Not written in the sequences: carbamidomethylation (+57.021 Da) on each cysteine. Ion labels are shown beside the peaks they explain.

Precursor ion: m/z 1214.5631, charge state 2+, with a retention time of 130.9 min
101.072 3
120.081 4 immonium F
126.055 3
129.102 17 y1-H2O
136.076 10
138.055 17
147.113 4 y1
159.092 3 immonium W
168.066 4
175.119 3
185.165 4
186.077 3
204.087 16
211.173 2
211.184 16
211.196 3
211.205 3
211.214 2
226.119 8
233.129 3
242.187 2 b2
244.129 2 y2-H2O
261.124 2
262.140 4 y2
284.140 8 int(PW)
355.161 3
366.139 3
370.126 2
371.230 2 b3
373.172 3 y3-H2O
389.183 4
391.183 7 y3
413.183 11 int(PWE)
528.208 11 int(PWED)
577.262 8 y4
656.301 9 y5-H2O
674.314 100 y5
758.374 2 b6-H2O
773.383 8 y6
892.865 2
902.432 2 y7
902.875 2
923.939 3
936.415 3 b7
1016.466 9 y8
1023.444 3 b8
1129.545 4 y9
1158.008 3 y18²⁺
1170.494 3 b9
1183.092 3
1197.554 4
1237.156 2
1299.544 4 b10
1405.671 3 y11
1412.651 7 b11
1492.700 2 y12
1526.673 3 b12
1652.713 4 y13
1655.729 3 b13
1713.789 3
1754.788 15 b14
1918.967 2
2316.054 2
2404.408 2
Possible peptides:
1) LKEEEFCSFQ(deam)INEVPWEDK (confidence 99%)
Mods: deamidation on Q10 | Elemental formula: C109H158N24O37S | Mass error: +7.2 ppm | Organism: Homo sapiens | Neutral mass: 2427.112 Da

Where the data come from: The sample analysed here came from Homo sapiens. Sample details: material: stimulated saliva; extract: LysC and trypsin digest; method: nano-LC C18 reversed phase, Q Exactive HF, top12 DDA HCD. Enzyme used for proteolysis: trypsin. MS2 fragmentation method: HCD.